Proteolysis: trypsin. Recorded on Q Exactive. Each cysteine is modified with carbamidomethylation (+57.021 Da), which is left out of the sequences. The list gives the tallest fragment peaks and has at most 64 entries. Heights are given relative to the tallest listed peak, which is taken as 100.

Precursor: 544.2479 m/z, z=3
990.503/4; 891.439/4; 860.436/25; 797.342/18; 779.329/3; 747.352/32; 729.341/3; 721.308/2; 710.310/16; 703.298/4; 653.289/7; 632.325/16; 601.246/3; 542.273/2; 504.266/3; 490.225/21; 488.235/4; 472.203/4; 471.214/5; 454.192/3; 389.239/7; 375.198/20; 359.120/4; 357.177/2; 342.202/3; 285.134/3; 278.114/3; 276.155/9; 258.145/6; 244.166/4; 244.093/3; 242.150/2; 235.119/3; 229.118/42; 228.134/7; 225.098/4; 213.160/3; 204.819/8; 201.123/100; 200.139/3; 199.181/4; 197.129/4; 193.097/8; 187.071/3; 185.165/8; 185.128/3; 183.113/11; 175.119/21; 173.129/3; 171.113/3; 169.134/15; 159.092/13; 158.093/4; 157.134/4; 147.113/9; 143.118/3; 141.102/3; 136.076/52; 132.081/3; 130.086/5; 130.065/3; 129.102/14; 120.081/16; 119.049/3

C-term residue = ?
Arginine (R)

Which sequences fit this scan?
WFHSYISGYDAER (confidence 99%)

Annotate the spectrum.
175.12 [y1 +R] | 375.20 [y3 +AE] | 490.23 [y4 +D] | 653.29 [y5 +Y] | 710.31 [y6 +G] | 797.34 [y7 +S] | 471.21 [b3 +WFH] | 721.31 [b5 +SY] | 158.09 [y1-NH3] | 779.33 [y7-H2O] | 703.30 [b5-H2O] | 258.15 [int. ISG] | 120.08 [immonium F] | 136.08 [immonium Y] | 159.09 [immonium W]
Probable co-eluting peptide: DLLDGADLEK, charge 2, m/z 544.78; its peaks: 147.11 [y1] | 229.12 [b2] | 276.16 [y2] | 342.20 [b3] | 389.24 [y3] | 504.27 [y4] | 632.33 [y6] | 747.35 [y7] | 860.44 [y8]